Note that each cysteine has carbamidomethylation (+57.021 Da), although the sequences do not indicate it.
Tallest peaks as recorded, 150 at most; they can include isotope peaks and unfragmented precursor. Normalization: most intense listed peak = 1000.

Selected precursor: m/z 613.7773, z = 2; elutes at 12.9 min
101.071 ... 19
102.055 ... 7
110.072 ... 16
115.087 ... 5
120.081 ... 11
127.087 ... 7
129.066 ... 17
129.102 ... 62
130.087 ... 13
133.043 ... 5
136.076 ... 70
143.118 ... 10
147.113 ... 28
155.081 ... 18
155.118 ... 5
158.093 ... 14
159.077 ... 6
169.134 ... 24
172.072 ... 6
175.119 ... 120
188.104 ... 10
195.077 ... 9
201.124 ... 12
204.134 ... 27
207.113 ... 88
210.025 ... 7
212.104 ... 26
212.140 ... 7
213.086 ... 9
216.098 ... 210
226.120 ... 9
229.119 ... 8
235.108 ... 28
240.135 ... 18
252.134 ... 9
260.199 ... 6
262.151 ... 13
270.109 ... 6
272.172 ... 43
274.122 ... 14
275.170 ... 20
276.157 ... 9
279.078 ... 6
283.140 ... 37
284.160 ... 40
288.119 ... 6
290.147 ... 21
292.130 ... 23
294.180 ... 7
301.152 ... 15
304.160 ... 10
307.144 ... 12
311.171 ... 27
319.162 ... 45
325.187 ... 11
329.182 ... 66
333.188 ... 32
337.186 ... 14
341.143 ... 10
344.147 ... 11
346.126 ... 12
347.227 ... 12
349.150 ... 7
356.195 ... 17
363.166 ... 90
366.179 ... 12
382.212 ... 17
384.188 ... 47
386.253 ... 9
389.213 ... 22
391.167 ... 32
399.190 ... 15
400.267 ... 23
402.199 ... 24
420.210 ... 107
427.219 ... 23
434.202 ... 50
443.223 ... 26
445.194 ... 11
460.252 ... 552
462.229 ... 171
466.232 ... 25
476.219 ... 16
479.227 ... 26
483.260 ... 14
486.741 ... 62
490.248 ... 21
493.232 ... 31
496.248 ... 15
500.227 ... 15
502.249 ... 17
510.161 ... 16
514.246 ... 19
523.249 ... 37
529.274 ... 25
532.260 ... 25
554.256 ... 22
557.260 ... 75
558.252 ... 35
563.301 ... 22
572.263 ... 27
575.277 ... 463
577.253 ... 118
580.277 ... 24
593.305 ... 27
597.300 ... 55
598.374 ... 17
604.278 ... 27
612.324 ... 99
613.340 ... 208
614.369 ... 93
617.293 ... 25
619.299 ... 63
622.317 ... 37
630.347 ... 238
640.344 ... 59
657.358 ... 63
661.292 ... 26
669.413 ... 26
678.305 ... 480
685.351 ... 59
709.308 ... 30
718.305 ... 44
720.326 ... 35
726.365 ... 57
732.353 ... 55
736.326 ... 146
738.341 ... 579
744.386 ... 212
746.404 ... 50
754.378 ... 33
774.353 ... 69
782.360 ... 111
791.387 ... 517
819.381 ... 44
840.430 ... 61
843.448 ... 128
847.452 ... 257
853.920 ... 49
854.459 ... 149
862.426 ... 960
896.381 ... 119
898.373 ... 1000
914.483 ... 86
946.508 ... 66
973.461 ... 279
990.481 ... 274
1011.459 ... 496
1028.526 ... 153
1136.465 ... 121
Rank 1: TNLCYN[+0.9840]AVDR, 99%
Chemical formula: C50H79N15O19S
Matched intensity: 32%
From protein: Acetyl-coenzyme A synthetase (PPAR00522_LOCUS11893, A0A6U0VSC6)
Order not fixed by the main ion series: T1-N2
Peak assignments:
m/z 133.04: imm(C(cam))
m/z 136.08: imm(Y)
m/z 158.09: y1-NH3
m/z 175.12: y1
m/z 188.10: a2
m/z 216.10: b2
m/z 290.15: y2
m/z 311.17: b3-H2O
m/z 329.18: b3
m/z 389.21: y3
m/z 443.22: y4-NH3
m/z 460.25: y4
m/z 558.25: y5-NH3
m/z 575.28: y5
m/z 720.33: y6-H2O
m/z 738.34: y6
m/z 898.37: y7
m/z 1011.46: y8

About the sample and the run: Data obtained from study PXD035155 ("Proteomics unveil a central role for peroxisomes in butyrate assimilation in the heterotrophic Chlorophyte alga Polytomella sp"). The sample was taken from Polytomella sp. SAG 198.80. Conditions of this sample: strain: SAG 198.80; material: cells; medium: HBP medium with butyrate (1 gC/L); time: exponential growth phase. Cleavage enzyme: trypsin. MS instrument: Q Exactive HF.